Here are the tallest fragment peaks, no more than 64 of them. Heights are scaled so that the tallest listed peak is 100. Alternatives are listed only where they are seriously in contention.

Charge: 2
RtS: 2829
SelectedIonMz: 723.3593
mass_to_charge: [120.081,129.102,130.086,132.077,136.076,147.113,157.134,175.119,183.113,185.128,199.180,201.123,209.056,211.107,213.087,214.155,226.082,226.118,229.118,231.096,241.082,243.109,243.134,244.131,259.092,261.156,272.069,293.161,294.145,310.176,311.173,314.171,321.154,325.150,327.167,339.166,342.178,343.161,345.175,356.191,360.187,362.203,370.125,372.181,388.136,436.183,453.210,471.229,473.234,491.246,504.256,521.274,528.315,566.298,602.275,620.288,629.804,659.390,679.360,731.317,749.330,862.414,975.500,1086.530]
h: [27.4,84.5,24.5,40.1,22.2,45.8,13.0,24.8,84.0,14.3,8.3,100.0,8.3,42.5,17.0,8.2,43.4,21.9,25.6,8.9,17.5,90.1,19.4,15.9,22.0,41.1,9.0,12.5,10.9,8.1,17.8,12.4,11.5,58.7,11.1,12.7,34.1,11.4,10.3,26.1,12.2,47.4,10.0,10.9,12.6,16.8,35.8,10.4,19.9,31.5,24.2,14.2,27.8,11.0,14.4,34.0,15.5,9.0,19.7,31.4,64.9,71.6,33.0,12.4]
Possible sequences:
  EVNQLIEEETNK | very strong
PTMs: none; Monoisotopic mass: 1444.7046 Da; Error: -0.3 ppm; Explained intensity: 66%; Source protein: Cytoplasmic filament protein A (cfpA, Q73PF7); Observed mass: 1444.704 Da
Ions assigned:
- 147.113: y1
- 261.156: y2
- 362.203: y3
- 491.246: y4
- 620.288: y5
- 749.330: y6
- 862.414: y7
- 975.500: y8
- 229.118: b2
- 343.161: b3
- 129.102: y1-H2O
- 130.086: y1-NH3
- 244.131: y2-NH3
- 345.175: y3-NH3
- 473.234: y4-H2O
- 602.275: y5-H2O
- 731.317: y6-H2O
- 1086.530: y9-NH3
- 211.107: b2-H2O
- 325.150: b3-H2O
- 453.210: b4-H2O
- 566.298: b5-H2O
- 201.123: a2
- 213.087: ET-H2O internal
- 231.096: ET internal
- 241.082: EE-H2O internal
- 243.109: NQ internal
- 243.134: IE internal
- 259.092: EE internal
- 342.178: VNQ internal
- 356.191: NQL internal
- 370.125: EEE-H2O internal
- 388.136: EEE internal

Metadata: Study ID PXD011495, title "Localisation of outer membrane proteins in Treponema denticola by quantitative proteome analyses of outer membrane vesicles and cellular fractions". The sample comes from Treponema denticola ATCC 35405. The sample: strain: ATCC 35405. Peptides were generated by digestion with trypsin. Spectrometer: Q Exactive.